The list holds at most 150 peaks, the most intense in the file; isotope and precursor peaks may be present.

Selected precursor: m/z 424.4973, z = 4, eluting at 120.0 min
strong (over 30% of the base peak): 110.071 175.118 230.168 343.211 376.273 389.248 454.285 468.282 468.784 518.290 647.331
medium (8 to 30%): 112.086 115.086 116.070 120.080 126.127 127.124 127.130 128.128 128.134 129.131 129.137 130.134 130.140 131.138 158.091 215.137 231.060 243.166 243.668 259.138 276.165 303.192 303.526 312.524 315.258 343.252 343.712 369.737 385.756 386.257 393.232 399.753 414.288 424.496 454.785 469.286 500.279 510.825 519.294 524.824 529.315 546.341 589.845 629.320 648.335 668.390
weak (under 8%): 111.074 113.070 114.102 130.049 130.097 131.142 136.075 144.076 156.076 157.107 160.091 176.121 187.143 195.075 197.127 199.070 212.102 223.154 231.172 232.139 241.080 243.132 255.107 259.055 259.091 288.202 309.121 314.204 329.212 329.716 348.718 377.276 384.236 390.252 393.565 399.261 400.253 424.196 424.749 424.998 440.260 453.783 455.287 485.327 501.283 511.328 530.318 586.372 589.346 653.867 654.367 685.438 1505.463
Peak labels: 468.282 -> b6^2, 110.071 -> imm. H, 468.784 -> b6^2 iso1, 343.211 -> b4^2, 230.168 -> intact tag, 518.290 -> y4, 175.118 -> y1, 647.331 -> y5, 389.248 -> y3, 529.315 -> b3, 126.127 -> reporter ion, 127.130 -> reporter ion, 276.165 -> y2, 127.124 -> reporter ion, 629.320 -> y5-H2O, 343.252 -> b1, 128.128 -> reporter ion, 130.140 -> reporter ion, 130.134 -> reporter ion, 131.138 -> reporter ion, 129.137 -> reporter ion, 158.091 -> y1-NH3, 129.131 -> reporter ion, 424.496 -> precursor^4, 128.134 -> reporter ion, 215.137 -> internal LT, 259.138 -> y2-NH3, 524.824 -> b7^2, 112.086 -> imm. R-NH3, 469.286 -> b6^2 iso2, 500.279 -> y4-H2O, 668.390 -> b4-NH3, 399.753 -> b5^2, 393.232 -> b8^3, 648.335 -> y5 iso1, 414.288 -> b2, 343.712 -> b4^2 iso1, 315.258 -> a1, 312.524 -> b6^3, 519.294 -> y4 iso1, 653.867 -> b9^2, 390.252 -> y3 iso1, 530.318 -> b3 iso1, 393.565 -> b8^3 iso1, 654.367 -> b9^2 iso1, 424.749 -> precursor^4 iso1, 243.132 -> internal LE, 241.080 -> internal EE-H2O, 424.998 -> precursor^4 iso2, 589.346 -> b8^2, 231.172 -> intact tag iso1, 197.127 -> internal LT-H2O, 400.253 -> b5^2 iso1, 259.091 -> internal EE, 501.283 -> y4-H2O iso1, 157.107 -> y1-H2O, 176.121 -> y1 iso1, 111.074 -> imm. H iso1, 187.143 -> internal LT-CO, 131.142 -> reporter ion
Ranking: {"[TMT6plex]-LADRIHLEELTR": "99%"}
Modifications: a TMT 6/10/11-plex tag on the N-terminus
Calculated monoisotopic mass: 1693.9678 Da
Precursor error: -4.5 ppm
Bond coverage: 11 of 11
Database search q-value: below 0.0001
Measured neutral mass: 1693.960 Da
Order not fixed by the main ion series: none

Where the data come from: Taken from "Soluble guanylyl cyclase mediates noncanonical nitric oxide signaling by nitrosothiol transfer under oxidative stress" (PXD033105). The study's record names Mus musculus and Rattus norvegicus. enzyme=trypsin. Source instrument: Q Exactive HF.